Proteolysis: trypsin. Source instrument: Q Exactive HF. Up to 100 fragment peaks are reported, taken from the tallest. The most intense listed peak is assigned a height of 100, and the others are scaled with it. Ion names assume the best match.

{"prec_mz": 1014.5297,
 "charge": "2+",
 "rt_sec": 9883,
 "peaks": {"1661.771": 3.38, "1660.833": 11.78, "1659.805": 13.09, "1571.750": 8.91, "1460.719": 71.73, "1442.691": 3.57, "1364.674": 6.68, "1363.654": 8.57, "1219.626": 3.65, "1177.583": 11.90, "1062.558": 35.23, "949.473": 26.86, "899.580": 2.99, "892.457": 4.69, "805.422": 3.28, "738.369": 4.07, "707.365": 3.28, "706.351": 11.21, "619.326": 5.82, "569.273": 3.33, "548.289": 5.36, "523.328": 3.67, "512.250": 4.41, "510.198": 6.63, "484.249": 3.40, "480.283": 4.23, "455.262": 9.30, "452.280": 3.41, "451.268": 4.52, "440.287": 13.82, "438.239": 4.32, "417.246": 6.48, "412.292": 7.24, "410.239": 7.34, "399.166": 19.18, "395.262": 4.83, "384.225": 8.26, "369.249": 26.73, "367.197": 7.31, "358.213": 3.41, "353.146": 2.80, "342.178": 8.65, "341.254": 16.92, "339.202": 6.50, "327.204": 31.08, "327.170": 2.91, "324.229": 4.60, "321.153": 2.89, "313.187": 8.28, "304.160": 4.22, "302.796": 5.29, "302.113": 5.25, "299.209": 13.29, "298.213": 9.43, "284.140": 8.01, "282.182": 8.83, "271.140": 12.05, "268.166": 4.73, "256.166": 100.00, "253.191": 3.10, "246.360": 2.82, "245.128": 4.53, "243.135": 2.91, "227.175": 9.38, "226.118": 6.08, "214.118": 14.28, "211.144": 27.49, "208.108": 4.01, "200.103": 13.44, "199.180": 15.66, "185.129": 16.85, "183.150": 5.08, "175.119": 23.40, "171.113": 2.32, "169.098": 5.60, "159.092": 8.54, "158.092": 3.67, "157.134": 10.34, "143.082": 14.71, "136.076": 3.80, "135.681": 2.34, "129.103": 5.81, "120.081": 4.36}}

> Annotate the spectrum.
256.17 = b3+ | 1460.72 = y13+ | 1062.56 = y10+ | 949.47 = y9+ | 369.25 = b4+ | 175.12 = y1+ | 399.17 = int PWD | 341.25 = a4+ | 185.13 = int AL | 199.18 = int LI-CO | 143.08 = b2+ | 440.29 = b5+ | 200.10 = int AQ | 1659.81 = y15+ | 1177.58 = y11+ | 706.35 = y6+ | 157.13 = int AL-CO | 298.21 = int ALI | 227.18 = int LI | 1571.75 = y14-NH3+ | 1363.65 = y12+ | 159.09 = immonium W | 313.19 = int IAQ | 284.14 = int PW | 410.24 = int IAQP | 412.29 = a5+ | 417.25 = y3+ | 226.12 = int QP | 619.33 = y5+ | 548.29 = y4+ | 302.11 = int WD | 892.46 = y8+ | 512.25 = int PWDL | 304.16 = y2+ | 158.09 = y1-NH3+ | 1442.69 = y13-H2O+ | 569.27 = int PWDLG | 805.42 = y7+ | 243.14 = int LE | 171.11 = int LG

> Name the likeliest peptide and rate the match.
  AALIAQPWDLGSVSAMLER	99%

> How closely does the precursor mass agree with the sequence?
Error -3.0 ppm vs. calculated m/z 1014.5328.

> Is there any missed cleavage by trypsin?
None.

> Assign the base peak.
The ion observed at m/z 256.166 is b3+. It represents the first 3 residues (AAL), charge 1+.